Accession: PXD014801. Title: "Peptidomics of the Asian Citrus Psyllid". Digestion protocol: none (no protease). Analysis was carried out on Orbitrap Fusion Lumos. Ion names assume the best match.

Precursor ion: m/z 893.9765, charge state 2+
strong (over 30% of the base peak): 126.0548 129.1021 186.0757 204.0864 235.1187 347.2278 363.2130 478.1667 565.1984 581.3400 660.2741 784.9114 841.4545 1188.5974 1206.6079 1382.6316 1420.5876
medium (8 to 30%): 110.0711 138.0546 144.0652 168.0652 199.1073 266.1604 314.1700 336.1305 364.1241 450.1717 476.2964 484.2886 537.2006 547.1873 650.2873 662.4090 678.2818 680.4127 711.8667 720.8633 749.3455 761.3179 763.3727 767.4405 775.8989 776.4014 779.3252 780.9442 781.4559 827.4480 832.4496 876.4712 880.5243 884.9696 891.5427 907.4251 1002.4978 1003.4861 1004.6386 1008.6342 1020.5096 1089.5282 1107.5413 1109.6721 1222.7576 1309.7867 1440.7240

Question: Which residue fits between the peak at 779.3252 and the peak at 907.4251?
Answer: Taking the difference yields 128.0999, in agreement with lysine (K), residue mass 128.0950.

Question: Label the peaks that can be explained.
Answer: 347.2278 = y3+ | 484.2886 = y4+ | 581.3400 = y5+ | 680.4127 = y6+ | 767.4405 = y7+ | 880.5243 = y8+ | 1109.6721 = y10+ | 1222.7576 = y11+ | 1309.7867 = y12+ | 780.9442 = y14++ | 364.1241 = b3+ | 478.1667 = b4+ | 565.1984 = b5+ | 678.2818 = b6+ | 779.3252 = b7+ | 907.4251 = b8+ | 1020.5096 = b9+ | 1107.5413 = b10+ | 1206.6079 = b11+ | 1440.7240 = b13+ | 720.8633 = b13++ | 784.9114 = b14++ | 841.4545 = b15++ | 547.1873 = b5-H2O+ | 660.2741 = b6-H2O+ | 761.3179 = b7-H2O+ | 1002.4978 = b9-H2O+ | 1003.4861 = b9-NH3+ | 1089.5282 = b10-H2O+ | 1188.5974 = b11-H2O+ | 711.8667 = b13-H2O++ | 775.8989 = b14-H2O++ | 776.4014 = b14-NH3++ | 832.4496 = b15-H2O++ | 336.1305 = a3+ | 450.1717 = a4+ | 537.2006 = a5+ | 650.2873 = a6+ | 884.9696 = precursor-H2O++ | 235.1187 = PH internal | 266.1604 = HK internal | 363.2130 = PHK internal | 476.2964 = PHKL internal | 110.0711 = imm H

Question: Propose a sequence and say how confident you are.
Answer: [Gln->pyro-Glu]-QDHNSITKLSVPHKLS, almost certain

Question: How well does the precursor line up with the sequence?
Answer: Calculation gives m/z 893.9759, hence an error of +0.6 ppm.